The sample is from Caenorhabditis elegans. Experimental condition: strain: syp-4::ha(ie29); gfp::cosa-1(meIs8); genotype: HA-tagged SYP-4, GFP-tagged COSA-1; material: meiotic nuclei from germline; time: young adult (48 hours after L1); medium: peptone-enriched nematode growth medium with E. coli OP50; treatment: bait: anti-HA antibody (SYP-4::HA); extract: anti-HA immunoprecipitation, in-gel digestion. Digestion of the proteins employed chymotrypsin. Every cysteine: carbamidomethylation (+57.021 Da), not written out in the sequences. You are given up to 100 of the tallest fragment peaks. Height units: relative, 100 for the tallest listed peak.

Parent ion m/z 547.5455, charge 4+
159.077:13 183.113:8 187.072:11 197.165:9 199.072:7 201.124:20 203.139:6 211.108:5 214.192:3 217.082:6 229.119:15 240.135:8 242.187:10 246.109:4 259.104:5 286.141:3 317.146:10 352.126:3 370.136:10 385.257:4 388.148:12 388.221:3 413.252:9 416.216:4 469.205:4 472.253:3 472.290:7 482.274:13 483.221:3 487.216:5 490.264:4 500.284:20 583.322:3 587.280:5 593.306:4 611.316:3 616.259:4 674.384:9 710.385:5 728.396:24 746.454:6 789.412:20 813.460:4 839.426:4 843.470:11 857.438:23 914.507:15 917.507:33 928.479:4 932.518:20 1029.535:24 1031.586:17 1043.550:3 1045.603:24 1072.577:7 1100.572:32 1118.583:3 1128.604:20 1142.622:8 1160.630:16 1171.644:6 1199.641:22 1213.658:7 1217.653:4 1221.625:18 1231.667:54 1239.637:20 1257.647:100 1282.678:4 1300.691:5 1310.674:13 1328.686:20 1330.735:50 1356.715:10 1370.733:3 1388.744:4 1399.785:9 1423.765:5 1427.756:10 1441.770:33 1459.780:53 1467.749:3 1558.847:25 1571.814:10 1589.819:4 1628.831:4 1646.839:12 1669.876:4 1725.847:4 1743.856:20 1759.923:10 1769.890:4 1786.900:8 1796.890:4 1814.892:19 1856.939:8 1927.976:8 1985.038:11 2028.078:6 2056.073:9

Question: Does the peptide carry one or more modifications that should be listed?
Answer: No, none.

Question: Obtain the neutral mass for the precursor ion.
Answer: Taking the proton mass 1.00728 off the m/z and then multiplying by 4 gives 2186.153 Da.

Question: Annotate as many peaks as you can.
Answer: 203.14 [y2+ +AL] | 674.38 [y6+] | 789.41 [y7+ +D] | 917.51 [y8+ +K] | 1045.60 [y9+ +K] | 1231.67 [y11+ +GE] | 1330.74 [y12+ +V] | 1459.78 [y13+ +E] | 1558.85 [y14+ +V] | 611.32 [y17+++ +GSE] | 242.19 [b2+ +KI] | 413.25 [b5+ +GGG] | 500.28 [b6+ +S] | 728.40 [b8+ +EV] | 857.44 [b9+ +E] | 1669.88 [b16+] | 1985.04 [b19+ +VTD] | 2056.07 [b20+ +A] | 1213.66 [y11-H2O+] | 1441.77 [y13-H2O+] | 1927.98 [y19-H2O+] | 482.27 [b6-H2O+] | 710.39 [b8-H2O+] | 839.43 [b9-H2O+] | 214.19 [a2+] | 385.26 [a5+] | 472.29 [a6+] | 2028.08 [a20+] | 259.10 [int GGGS] | 286.14 [int EVG] | 472.25 [int DRVT]

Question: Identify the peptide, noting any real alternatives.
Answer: KIGGGSEVEVGEKKDRVTDAL - 0.99